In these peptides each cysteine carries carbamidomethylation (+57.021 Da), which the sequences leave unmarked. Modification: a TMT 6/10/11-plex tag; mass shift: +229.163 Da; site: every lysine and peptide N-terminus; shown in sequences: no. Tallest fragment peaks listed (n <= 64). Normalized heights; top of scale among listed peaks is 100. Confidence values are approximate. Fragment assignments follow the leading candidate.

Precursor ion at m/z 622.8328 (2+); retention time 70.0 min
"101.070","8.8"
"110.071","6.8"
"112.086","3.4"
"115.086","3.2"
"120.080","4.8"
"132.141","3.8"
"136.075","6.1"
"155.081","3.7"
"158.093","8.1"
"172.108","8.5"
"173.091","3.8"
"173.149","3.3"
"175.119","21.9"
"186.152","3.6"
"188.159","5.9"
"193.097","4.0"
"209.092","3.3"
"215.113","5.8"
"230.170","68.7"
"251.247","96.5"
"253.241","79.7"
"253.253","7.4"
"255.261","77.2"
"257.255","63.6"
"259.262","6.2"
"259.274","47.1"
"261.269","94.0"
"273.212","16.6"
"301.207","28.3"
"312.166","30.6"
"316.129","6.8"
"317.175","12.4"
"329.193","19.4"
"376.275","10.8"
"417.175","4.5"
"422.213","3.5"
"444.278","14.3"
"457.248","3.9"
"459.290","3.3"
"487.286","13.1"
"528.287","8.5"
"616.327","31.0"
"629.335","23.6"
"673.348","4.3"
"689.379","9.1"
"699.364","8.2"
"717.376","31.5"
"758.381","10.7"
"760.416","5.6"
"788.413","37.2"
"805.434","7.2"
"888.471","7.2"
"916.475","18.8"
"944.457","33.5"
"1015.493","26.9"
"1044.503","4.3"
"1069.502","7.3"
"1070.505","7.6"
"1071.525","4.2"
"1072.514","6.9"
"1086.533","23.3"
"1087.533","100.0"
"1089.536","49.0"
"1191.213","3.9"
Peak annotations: {"tag ion": 230.170, "b5": 788.413, "y8": 944.457, "b4": 717.376, "b3": 616.327, "y3-NH3": 312.166, "b1": 301.207, "y6": 629.335, "y1": 175.119, "y3": 329.193, "b6": 916.475, "a1": 273.212, "b2": 487.286, "y7": 758.381, "a4": 689.379, "immonium Q": 101.070, "y5": 528.287, "b4-H2O": 699.364, "y1-NH3": 158.093, "a6": 888.471, "y2-NH3": 215.113, "a5": 760.416, "WET internal": 417.175, "y4": 457.248, "immonium R-NH3": 112.086, "a2": 459.290}
First choice: AWETAQPGR 99%
Modifications: only the fixed ones | Share of listed intensity explained: 36% | Backbone bonds with an ion: 7 of 8 | Protein match: Androglobin (MGAL_10B065436, A0A8B6EPP0) | Position in protein: 1543-1551 | Taxon: Mytilus galloprovincialis | Order not fixed by the main ion series: P7-G8

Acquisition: Species of origin: Mytilus galloprovincialis. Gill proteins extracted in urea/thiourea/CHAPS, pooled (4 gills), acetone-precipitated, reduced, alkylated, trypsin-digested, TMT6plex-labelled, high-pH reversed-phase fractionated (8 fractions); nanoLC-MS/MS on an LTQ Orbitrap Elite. Conditions of this sample: run type: fraction series; material: gills; mixed conditions: control, solvent control (acetone) and TDCPP 10 µg/L at 7 and 28 days; extract: high pH reversed-phase peptide fraction; fraction: fraction 4. Protein digestion was performed with trypsin. Run on LTQ Orbitrap Elite.